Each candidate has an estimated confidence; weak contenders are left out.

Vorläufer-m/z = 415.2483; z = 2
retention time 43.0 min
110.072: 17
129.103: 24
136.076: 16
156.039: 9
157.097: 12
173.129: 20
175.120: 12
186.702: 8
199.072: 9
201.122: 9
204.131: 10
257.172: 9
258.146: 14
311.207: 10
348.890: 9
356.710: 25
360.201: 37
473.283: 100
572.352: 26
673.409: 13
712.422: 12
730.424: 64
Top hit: VGTVLGQR [very high, 99%]
Monoisotopic mass: 828.4818 Da
Matched intensity: 73%
Backbone bonds with an ion: 6 of 7
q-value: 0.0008
Protein: Mitochondrial mRNA pseudouridine synthase RPUSD3 (RPUSD3, Q6P087)
Observed mass: 828.482 Da
Fragment annotation:
110.072: 17 = ?
129.103: 24 = a2
136.076: 16 = ?
156.039: 9 = ?
157.097: 12 = b2
173.129: 20 = ?
175.120: 12 = y1
186.702: 8 = ?
199.072: 9 = ?
201.122: 9 = ?
204.131: 10 = ?
257.172: 9 = ?
258.146: 14 = b3
311.207: 10 = ?
348.890: 9 = ?
356.710: 25 = y7-H2O^2
360.201: 37 = y3
473.283: 100 = y4
572.352: 26 = y5
673.409: 13 = y6
712.422: 12 = y7-H2O
730.424: 64 = y7

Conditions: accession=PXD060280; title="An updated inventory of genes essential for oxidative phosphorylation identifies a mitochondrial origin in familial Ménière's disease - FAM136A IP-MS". The material is from Homo sapiens. Proteins were subjected to digestion with trypsin. Data were collected with HCD fragmentation on Orbitrap Exploris 480.